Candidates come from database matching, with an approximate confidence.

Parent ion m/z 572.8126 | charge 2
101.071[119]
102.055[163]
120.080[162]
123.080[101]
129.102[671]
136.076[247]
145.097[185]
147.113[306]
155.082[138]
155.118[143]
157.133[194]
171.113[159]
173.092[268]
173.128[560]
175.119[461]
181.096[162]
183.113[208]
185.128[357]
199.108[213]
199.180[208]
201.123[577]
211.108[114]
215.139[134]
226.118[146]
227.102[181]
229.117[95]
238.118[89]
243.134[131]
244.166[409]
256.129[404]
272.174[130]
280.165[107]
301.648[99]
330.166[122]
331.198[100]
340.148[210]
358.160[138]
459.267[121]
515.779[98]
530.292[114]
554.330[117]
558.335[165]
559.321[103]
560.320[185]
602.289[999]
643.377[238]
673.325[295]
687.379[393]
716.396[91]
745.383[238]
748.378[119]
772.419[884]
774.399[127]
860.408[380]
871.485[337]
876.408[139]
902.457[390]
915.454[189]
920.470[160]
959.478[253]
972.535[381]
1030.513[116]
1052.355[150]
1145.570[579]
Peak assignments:
* 101.07 = imm(Q)
* 102.06 = imm(E)
* 129.10 = y(1)-H2O
* 145.10 = a(2)
* 147.11 = y(1)
* 155.08 = b(2)-H2O
* 173.09 = b(2)
* 244.17 = y(2)
* 256.13 = b(3)-H2O
* 330.17 = internal TVE
* 530.29 = y(5)
* 643.38 = y(6)
* 772.42 = y(7)
* 871.49 = y(8)
* 972.54 = y(9)
Candidate peptides:
1. ATTVELQGTPK (almost certain, 99%)
Mods: none | Calculated monoisotopic mass: 1143.6136 Da | Intensity explained: 30% | Cleavages seen: 7 of 10 | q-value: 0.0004 | Measured neutral mass: 1143.611 Da | Stretches of unproven order: A1-T2, Q7-T9

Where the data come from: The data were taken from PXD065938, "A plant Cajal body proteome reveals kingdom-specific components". Sample from Nicotiana benthamiana. Recorded for this sample: material: leaf nuclear fractions and isolated Cajal bodies; extract: fluorescence-activated sorted nuclei and particles, crosslink reversed; method: label-free, Orbitrap Exploris 480, top20 HCD; pooled peak list. Protease used: trypsin. Note that fragments of known charge are reported as if singly charged.